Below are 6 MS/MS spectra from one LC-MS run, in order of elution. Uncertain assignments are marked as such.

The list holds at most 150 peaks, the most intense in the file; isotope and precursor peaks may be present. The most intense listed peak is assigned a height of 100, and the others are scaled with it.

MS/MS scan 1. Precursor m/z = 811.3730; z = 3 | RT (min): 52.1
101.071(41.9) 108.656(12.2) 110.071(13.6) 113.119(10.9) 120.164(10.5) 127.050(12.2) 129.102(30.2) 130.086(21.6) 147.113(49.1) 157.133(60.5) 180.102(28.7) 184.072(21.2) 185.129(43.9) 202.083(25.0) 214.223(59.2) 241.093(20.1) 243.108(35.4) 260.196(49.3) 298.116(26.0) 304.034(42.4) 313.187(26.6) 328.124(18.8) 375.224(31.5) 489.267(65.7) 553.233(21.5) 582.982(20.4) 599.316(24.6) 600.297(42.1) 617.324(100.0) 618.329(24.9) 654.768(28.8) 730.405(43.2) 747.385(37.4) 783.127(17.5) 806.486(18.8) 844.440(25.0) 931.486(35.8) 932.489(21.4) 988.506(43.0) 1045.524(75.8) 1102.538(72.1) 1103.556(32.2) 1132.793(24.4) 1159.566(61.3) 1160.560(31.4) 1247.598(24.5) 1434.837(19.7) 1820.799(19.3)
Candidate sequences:
#1 ALQNTNN[+0.9840]GSGGGGGSGGGGSNIQNDLK (confidence 60%)
#2 ALQN[+0.9840]TNNGSGGGGGSGGGGSNIQNDLK (confidence 15%)
#3 ALQNTN[+0.9840]NGSGGGGGSGGGGSNIQNDLK (confidence 15%)
Taxon: Helicobacter cinaedi | Observed mass: 2431.097 Da
Peak annotations, assuming the first: immonium Q 101.07; y1-H2O 129.10; y1-NH3 130.09; y1 147.11; a2 157.13; internal SN-H2O 184.07; b2 185.13; internal SN 202.08; internal QN 243.11; y2 260.20; b3 313.19; y3 375.22; y4 489.27; y5-H2O 599.32; y5-NH3 600.30; y5 617.32; y5 13C 618.33; y6 730.41; y7 844.44; y8 931.49; y8 13C 932.49; y9 988.51; y10 1045.52; y11 1102.54; y12 1159.57; y12 13C 1160.56

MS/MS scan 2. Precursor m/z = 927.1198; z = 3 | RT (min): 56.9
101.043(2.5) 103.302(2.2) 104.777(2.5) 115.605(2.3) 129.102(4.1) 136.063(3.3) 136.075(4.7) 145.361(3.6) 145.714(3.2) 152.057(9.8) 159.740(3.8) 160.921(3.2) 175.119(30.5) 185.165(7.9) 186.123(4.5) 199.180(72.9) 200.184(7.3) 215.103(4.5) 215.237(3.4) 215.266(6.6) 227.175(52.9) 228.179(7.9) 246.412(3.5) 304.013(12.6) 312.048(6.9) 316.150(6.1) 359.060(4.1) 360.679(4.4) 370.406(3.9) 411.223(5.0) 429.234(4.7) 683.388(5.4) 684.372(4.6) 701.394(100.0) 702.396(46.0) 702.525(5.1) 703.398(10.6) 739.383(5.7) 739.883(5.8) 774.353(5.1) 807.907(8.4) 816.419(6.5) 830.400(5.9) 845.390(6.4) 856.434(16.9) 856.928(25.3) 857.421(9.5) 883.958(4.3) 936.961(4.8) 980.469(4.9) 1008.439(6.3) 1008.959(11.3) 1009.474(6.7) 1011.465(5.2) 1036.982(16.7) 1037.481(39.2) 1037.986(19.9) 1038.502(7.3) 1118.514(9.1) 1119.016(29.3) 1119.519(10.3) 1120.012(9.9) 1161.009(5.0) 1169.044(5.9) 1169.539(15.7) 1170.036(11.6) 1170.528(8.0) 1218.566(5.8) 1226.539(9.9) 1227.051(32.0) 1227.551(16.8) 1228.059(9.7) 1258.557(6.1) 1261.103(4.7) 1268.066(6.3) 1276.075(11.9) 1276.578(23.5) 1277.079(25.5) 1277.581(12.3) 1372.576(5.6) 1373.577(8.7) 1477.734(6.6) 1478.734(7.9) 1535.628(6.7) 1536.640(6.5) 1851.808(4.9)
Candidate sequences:
#1 IIVDTYGGSC[+57.0215]PHGGGAFSGKDPSKVDR isolated at M+2 (confidence 90%)
Mods: carbamidomethylation on C10 | Chemical formula: C119H185N35O40S | Bond coverage: 12 of 26 | Taxon: Helicobacter cinaedi | Observed mass: 2778.338 Da (M+2 peak)
Peak annotations: immonium Y 136.08; y1 175.12; internal GK 186.12; a2 199.18; a2 13C 200.18; internal VD 215.10; b2 227.18; b2 13C 228.18; internal VDT 316.15; internal IVDT 429.23; y6-H2O 683.39; y6-NH3 684.37; y6 701.39; y6 13C 702.40; y6 13C2 703.40; y15++ 739.38; y15++ 13C 739.88; y16++ 807.91; y7 816.42; b17++ 845.39; y17++ 856.43; y21++ 1036.98; y21++ 13C 1037.48; y21++ 13C2 1037.99; y22++ 1118.51; y22++ 13C 1119.02; y22++ 13C2 1119.52; y22++ 13C3 1120.01; y23++ 1169.04; y23++ 13C 1169.54; y23++ 13C2 1170.04; y23++ 13C3 1170.53; y24++ 1226.54; y24++ 13C 1227.05; y24++ 13C2 1227.55; y24++ 13C3 1228.06; y25++ 1276.08; y25++ 13C 1276.58; y25++ 13C2 1277.08; y25++ 13C3 1277.58; y15 1477.73; y15 13C 1478.73

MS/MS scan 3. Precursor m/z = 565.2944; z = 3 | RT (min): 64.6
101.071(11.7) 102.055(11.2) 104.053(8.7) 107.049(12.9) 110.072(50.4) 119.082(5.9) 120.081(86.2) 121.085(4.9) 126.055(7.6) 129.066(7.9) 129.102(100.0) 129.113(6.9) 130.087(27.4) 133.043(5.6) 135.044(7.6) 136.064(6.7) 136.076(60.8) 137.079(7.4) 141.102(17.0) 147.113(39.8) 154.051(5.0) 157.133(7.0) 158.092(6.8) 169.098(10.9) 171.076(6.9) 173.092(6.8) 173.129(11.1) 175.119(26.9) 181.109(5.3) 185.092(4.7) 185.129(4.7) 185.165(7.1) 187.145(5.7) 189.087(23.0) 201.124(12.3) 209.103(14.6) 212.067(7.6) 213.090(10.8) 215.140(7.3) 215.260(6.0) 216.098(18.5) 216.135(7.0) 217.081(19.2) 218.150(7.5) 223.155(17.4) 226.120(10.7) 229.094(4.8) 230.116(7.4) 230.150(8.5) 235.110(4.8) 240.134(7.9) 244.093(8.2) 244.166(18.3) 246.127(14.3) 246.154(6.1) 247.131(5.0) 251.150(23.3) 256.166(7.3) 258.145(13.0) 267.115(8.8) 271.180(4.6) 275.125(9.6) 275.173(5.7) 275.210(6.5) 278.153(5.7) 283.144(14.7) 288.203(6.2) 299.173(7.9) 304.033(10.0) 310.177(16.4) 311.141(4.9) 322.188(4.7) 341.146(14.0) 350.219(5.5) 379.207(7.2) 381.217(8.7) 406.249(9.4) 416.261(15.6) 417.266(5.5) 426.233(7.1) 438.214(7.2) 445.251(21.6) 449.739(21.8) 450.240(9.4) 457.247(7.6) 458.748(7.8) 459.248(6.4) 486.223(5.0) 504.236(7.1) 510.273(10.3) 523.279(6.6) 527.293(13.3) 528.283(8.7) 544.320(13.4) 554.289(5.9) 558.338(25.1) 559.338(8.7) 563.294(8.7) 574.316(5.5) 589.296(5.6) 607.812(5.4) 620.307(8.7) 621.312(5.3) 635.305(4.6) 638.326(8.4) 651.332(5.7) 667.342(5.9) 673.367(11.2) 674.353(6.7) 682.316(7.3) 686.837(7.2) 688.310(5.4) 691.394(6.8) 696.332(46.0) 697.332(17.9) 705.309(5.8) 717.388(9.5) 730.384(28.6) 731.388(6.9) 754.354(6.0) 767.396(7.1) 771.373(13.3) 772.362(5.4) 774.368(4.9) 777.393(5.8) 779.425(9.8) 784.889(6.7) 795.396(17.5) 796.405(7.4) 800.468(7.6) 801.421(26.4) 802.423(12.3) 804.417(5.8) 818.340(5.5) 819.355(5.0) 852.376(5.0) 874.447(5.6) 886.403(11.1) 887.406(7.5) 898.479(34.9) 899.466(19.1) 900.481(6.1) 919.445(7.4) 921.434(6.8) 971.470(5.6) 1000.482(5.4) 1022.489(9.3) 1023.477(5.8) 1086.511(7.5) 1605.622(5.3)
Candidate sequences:
#1 HIGATTDVPAGDIGVGGR isolated at M+1 (confidence 99%)
Mods: none | Chemical formula: C71H117N23O25 | Bond coverage: 10 of 17 | Taxon: Helicobacter cinaedi | Observed mass: 1692.861 Da (M+1 peak)
Peak annotations: immonium H 110.07; immonium R 129.11; y1-NH3 158.09; y1 175.12; a2 223.16; internal PAG 226.12; internal AGD 244.09; b2 251.15; internal PAGD 341.15; b4 379.21; y5 445.25; y10++ 449.74; y10++ 13C 450.24; y6 558.34; y6 13C 559.34; b6-H2O 563.29; y7 673.37; b7 696.33; b7 13C 697.33; y8 730.38; y8 13C 731.39; b8-H2O 777.39; b8 795.40; b8 13C 796.41; y9 801.42; y9 13C 802.42; b9-H2O 874.45; y10 898.48

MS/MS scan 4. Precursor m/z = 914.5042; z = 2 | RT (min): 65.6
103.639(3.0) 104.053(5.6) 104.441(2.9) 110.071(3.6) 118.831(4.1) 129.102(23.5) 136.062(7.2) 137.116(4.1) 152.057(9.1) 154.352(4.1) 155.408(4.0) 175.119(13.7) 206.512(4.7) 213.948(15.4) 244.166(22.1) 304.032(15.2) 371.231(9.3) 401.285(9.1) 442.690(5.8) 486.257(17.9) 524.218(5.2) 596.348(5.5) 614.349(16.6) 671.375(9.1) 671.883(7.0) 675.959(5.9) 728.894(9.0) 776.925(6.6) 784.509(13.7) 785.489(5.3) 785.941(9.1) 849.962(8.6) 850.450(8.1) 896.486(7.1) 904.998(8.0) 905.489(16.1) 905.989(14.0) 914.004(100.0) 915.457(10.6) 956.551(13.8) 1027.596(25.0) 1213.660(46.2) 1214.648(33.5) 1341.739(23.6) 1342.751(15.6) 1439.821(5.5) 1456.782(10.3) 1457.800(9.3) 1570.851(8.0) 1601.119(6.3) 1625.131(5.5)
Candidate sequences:
#1 KELDKGEAGDNVGILLR isolated at M+1 (confidence 99%)
Mods: none | Chemical formula: C78H135N23O27 | Bond coverage: 10 of 16 | Taxon: Helicobacter cinaedi | Observed mass: 1826.994 Da (M+1 peak)
Peak annotations: y1 175.12; b3 371.23; y3 401.29; b4 486.26; b5-H2O 596.35; b5 614.35; b6 671.38; y14++ 728.89; y15-NH3++ 776.93; y7 784.51; y16++ 849.96; precursor-H2O++ 905.00; precursor-NH3++ 905.49; precursor-NH3++ 13C 905.99; precursor++ 914.00; y9 956.55; y10 1027.60; y12 1213.66; y13 1341.74; y13 13C 1342.75; y14 1456.78

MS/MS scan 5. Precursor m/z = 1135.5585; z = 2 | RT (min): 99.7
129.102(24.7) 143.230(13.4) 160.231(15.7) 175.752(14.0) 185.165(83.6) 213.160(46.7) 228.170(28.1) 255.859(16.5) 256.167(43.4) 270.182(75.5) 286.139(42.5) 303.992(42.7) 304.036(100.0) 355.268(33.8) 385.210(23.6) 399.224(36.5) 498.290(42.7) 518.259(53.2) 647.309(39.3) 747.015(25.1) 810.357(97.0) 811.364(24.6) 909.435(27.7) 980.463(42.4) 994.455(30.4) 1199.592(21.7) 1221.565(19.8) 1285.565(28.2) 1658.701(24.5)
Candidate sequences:
#1 VIGIDLGTTNSAM[+15.9949]AVYEGNEAK isolated at M+1 (confidence 90%)
Mods: oxidation on M13 | Chemical formula: C96H157N25O36S | Bond coverage: 10 of 21 | Taxon: Helicobacter cinaedi | Observed mass: 2269.102 Da (M+1 peak)
Peak annotations: y1-H2O 129.10; a2 185.17; b2 213.16; b3 270.18; internal GID 286.14; internal IGID 399.22; b5 498.29; y5 518.26; y6 647.31; y7 810.36; y7 13C 811.36; y8 909.44; y9 980.46; y12-CH4SO 1221.57; y12 1285.57; y16 1658.70

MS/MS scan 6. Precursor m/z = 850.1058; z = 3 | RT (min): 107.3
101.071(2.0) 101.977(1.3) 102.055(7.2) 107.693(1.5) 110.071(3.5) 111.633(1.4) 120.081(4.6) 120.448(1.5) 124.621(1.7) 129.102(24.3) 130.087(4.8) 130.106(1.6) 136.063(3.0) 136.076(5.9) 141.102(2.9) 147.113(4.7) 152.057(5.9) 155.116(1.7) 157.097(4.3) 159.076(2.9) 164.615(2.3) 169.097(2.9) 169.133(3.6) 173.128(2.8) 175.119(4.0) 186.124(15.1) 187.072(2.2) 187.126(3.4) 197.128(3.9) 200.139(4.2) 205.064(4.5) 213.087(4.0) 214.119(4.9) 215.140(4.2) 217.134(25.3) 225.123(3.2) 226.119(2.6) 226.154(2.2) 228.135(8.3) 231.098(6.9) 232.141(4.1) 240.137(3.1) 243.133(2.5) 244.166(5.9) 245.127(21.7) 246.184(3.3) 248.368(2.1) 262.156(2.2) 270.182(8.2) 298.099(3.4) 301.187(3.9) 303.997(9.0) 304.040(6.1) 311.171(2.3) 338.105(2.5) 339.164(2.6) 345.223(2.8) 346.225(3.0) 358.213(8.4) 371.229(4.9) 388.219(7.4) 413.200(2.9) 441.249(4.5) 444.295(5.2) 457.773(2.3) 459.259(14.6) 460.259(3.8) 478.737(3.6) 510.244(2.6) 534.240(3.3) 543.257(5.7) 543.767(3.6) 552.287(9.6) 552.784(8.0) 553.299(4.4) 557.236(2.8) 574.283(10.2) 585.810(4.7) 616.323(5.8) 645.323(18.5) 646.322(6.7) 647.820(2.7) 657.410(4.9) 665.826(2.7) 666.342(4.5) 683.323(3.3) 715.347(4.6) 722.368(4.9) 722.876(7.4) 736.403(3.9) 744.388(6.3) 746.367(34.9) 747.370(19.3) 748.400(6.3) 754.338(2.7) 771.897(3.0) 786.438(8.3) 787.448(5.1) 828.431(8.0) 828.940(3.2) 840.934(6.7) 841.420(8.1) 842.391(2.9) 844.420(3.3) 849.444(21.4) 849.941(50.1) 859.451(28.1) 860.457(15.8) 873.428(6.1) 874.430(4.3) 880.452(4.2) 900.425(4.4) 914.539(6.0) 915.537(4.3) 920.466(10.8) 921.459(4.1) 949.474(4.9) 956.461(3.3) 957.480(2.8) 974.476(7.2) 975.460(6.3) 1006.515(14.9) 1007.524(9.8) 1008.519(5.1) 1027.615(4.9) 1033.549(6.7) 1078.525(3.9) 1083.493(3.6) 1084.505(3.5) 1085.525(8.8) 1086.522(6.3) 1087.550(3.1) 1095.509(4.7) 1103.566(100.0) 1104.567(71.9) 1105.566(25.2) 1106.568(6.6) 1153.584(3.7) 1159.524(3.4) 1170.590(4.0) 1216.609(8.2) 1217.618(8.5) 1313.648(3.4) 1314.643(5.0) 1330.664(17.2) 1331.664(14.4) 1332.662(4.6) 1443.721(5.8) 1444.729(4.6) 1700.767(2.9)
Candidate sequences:
#1 KELSSAQETEINLPFITADASGPK isolated at M+2 (confidence 99%)
Mods: none | Chemical formula: C111H180N28O40 | Bond coverage: 18 of 23 | Taxon: Helicobacter cinaedi | Observed mass: 2547.296 Da (M+2 peak)
Peak annotations: immonium Q 101.07; immonium E 102.06; immonium F 120.08; y1-H2O 129.10; y1-NH3 130.09; y1-H2O 13C 130.11; y1 147.11; internal SA 159.08; internal AD 187.07; internal IT-H2O 197.13; internal IN-CO 200.14; internal ET-H2O 213.09; internal IT 215.14; internal PF-CO 217.13; internal EL-H2O 225.12; y2-H2O 226.15; internal IN 228.14; internal ET 231.10; b2-H2O 240.14; internal EL 243.13; y2 244.17; internal PF 245.13; y3 301.19; internal LPF 358.21; b3 371.23; y4 388.22; y5-H2O 441.25; y5 459.26; y5 13C 460.26; b9-H2O++ 478.74; b10-H2O++ 543.26; y11++ 552.29; y11++ 13C 552.78; y6 574.28; b6 616.32; y7 645.32; y7 13C 646.32; b12++ 665.83; b13++ 722.37; b13++ 13C 722.88; b7 744.39; y8 746.37; y8 13C 747.37; y16-H2O++ 828.43; y16-H2O++ 13C 828.94; b15++ 844.42; y9 859.45; y9 13C 860.46; b8 873.43; b8 13C 874.43; b9-H2O 956.46; y18-NH3++ 957.48; b9 974.48; y10 1006.52; y10 13C 1007.52; y10 13C2 1008.52; y11 1103.57; y11 13C 1104.57; y11 13C2 1105.57; y11 13C3 1106.57; b11 1216.61; b11 13C 1217.62; b12 1330.66; b12 13C 1331.66; b12 13C2 1332.66; b13 1443.72; b13 13C 1444.73

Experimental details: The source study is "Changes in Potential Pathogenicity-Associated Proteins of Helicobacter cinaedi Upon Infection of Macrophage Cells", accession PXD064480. The sample comes from Helicobacter cinaedi CCUG 18818 = ATCC BAA-847. Proteome of Helicobacter cinaedi strain BAA-847 was profiled under standard culture conditions and after 24 h infection of M1-type macrophages derived from donor blood, to find proteins linked to pathogenicity and foam cell formation. Recorded for this sample: strain: ATCC BAA-847. Digested with trypsin. Spectrometer: Q Exactive HF.